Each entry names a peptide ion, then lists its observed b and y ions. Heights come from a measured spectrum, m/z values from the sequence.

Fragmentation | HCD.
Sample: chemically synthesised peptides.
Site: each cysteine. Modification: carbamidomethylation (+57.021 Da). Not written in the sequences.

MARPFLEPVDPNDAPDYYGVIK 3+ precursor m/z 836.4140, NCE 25
954.493(999) y8
1156.582(939) b10
676.330(859) y12²⁺
845.434(829) b7
1041.555(390) b9
1351.653(280) y12
1025.530(240) y9
477.750(200) y8²⁺
471.747(170) b8²⁺
777.375(170) b14²⁺
831.904(170) y15²⁺
1140.557(170) y10
733.844(150) y13²⁺
716.391(130) b6
1254.600(120) y11
1466.680(100) y13
423.221(80) b7²⁺
741.856(80) b13²⁺
742.413(80) y6
359.186(70) b3
1553.742(70) b14
260.197(60) y2
416.287(60) y4
578.795(50) b10²⁺
579.350(50) y5
857.440(50) y7
603.307(40) b5
147.113(30) y1
513.269(30) y9²⁺
1482.705(30) b13
358.699(20) b6²⁺
521.281(20) b9²⁺
1124.523(20) b20²⁺
359.265(10) y3
627.321(10) b11²⁺
627.804(10) y11²⁺

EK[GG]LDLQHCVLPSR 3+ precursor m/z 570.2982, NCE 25
669.353(999) y11²⁺
612.811(460) y10²⁺
731.387(360) y6
434.727(340) y7²⁺
555.298(320) y9²⁺
359.204(220) y3
472.288(180) y4
571.356(170) y5
868.446(140) y7
372.188(110) b2
489.754(90) b7²⁺
498.756(70) y8²⁺
175.119(50) y1
366.197(50) y6²⁺
485.272(50) b3
790.422(50) y12²⁺
841.441(50) b6
569.769(40) b8²⁺
600.299(40) b4
619.303(30) b9²⁺
713.383(30) b5

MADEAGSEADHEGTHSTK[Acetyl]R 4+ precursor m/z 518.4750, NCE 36
777.351(999) y14²⁺
547.771(739) y9²⁺
812.869(669) y15²⁺
640.803(549) y11²⁺
828.432(539) y7
533.304(500) y4
748.840(390) y13²⁺
957.475(350) y8
203.085(280) b2
605.284(230) y10²⁺
705.324(230) y12²⁺
670.363(210) y5
175.119(160) y1
518.569(150) y14³⁺
318.112(140) b3
446.272(130) y3
771.411(120) y6
335.685(110) y5²⁺
1094.534(110) y9
479.241(90) y8²⁺
499.562(80) y13³⁺
877.390(80) y16²⁺
542.249(70) y15³⁺
1209.561(70) y10
345.224(50) y2
414.720(50) y7²⁺
427.537(50) y11³⁺
365.516(20) y9³⁺
403.858(20) y10³⁺
470.552(20) y12³⁺
934.904(20) y17²⁺
1280.598(20) y11
447.154(10) b4

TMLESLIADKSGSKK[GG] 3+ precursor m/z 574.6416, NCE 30
745.415(999) y13²⁺
688.873(350) y12²⁺
233.095(250) b2
624.351(240) y11²⁺
934.495(160) y8
261.156(80) y1
524.293(70) y9²⁺
620.336(70) y5
863.458(70) y7
1047.579(70) y9
810.935(60) y14²⁺
748.431(50) y6
533.304(40) y4
346.180(30) b3
467.751(30) y8²⁺
580.835(30) y10²⁺
374.719(20) y6²⁺
389.251(20) y2
1247.695(20) y11

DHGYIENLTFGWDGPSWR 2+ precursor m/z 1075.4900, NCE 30
602.305(999) y5
253.093(779) b2
310.115(579) b3
473.178(529) b4
586.262(260) b5
1208.548(260) y10
960.432(250) y8
1107.501(180) y9
1564.718(170) y13
715.305(160) b6
942.432(150) b8
1435.675(130) y12
175.119(120) y1
829.348(120) b7
717.331(110) y6
1321.632(100) y11
903.411(70) y7
1677.802(70) y14
545.283(50) y4
1043.479(50) b9
361.198(40) y2
718.341(40) y12²⁺
1017.977(40) y17²⁺
1548.675(40) b13
1897.887(40) y16
1190.548(30) b10
448.230(10) y3

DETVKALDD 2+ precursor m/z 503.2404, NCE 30
761.404(999) y7
245.077(979) b2
561.288(659) y5
249.072(589) y2
134.045(490) y1
660.356(390) y6
346.124(240) b3
644.325(210) b6
872.436(150) b8
757.409(130) b7
445.193(50) b4
362.156(40) y3
573.288(40) b5

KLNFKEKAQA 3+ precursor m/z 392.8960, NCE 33
546.288(999) y5
417.246(610) y4
674.383(444) y6
468.251(333) y8²⁺
821.452(333) y7
524.793(277) y9²⁺
242.186(222) b2
503.298(222) b4
411.229(166) y7²⁺
337.695(111) y6²⁺
356.229(111) b3
380.721(111) b6²⁺
760.435(111) b6
218.114(55) y2
289.151(55) y3

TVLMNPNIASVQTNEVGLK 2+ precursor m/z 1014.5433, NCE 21
1469.796(999) y14
1145.616(583) y11
559.291(416) b5
314.207(333) b3
888.479(333) y8
914.485(333) y17²⁺
1074.579(333) y10
317.218(250) y3
735.402(250) y14²⁺
883.471(250) b8
201.123(166) b2
445.248(166) b4
792.423(166) y15²⁺
857.943(166) y16²⁺
954.508(166) b9
987.547(166) y9
1583.839(166) y15
760.420(83) y7

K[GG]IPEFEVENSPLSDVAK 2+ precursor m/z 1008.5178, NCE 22
830.907(999) y15²⁺
1660.807(869) y15
356.229(809) b2
729.393(120) b5
1287.622(120) b10
1059.532(110) y10
1158.600(80) y11
1434.711(70) y13
930.489(60) y9
957.504(60) b7
582.325(50) b4
816.446(50) y8
858.436(50) b6
935.465(40) b16²⁺
1086.547(40) b8
218.150(30) y2
887.449(30) y16²⁺
317.218(20) y3
432.245(20) y4
519.277(20) y5
1200.589(20) b9
1497.758(20) b12
1563.754(20) y14
147.113(10) y1
717.859(10) y13²⁺
899.947(10) b15²⁺
1699.817(10) b14